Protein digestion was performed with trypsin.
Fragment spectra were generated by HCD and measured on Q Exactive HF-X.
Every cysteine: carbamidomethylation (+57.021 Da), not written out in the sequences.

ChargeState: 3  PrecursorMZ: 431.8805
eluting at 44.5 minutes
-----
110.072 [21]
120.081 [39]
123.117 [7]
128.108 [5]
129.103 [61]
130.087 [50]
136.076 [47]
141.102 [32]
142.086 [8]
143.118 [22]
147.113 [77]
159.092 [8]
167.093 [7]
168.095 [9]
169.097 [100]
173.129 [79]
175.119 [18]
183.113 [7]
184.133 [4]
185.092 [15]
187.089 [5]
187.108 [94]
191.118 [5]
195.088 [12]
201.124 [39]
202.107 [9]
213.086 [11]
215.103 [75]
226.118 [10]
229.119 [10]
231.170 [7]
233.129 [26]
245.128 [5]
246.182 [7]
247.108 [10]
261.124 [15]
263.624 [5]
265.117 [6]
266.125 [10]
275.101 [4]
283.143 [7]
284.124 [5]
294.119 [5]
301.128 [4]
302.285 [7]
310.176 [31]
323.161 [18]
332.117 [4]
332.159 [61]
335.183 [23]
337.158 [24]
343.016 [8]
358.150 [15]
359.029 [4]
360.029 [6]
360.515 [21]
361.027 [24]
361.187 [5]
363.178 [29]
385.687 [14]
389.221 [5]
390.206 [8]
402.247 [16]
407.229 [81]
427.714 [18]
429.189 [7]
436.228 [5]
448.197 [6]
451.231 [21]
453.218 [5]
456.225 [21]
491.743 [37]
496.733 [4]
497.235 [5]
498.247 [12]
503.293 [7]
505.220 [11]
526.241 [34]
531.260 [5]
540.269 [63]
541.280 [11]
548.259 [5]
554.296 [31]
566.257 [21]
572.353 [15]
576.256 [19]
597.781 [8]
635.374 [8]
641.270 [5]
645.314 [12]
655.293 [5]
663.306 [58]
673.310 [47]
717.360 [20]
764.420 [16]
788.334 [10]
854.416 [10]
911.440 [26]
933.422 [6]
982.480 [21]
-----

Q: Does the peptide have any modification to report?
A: No, there is none to report.

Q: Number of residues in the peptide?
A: It has 11 residues.

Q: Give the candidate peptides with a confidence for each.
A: VDPAGHYFPYK
P(correct): 99%

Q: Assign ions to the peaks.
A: immonium H (110.072), immonium F (120.081), y1-H2O (129.103), y1-NH3 (130.087), immonium Y (136.076), y1 (147.113), a2 (187.108), b2 (215.103), int. PAG (226.118), int. AGH (266.125), int. DPA (284.124), y2 (310.176), int. GHY (358.150), y9+++ (360.515), int. PAGH (363.178), y3-H2O (389.221), y3-NH3 (390.206), y3 (407.229), y6++ (427.714), int. AGHY (429.189), int. HYF (448.197), y7++ (456.225), y8++ (491.743), int. GHYF (505.220), int. PAGHY (526.241), y9++ (540.269), y4 (554.296), y10++ (597.781), int. PAGHYF (673.310), y5 (717.360), y6 (854.416), y7 (911.440), y8 (982.480)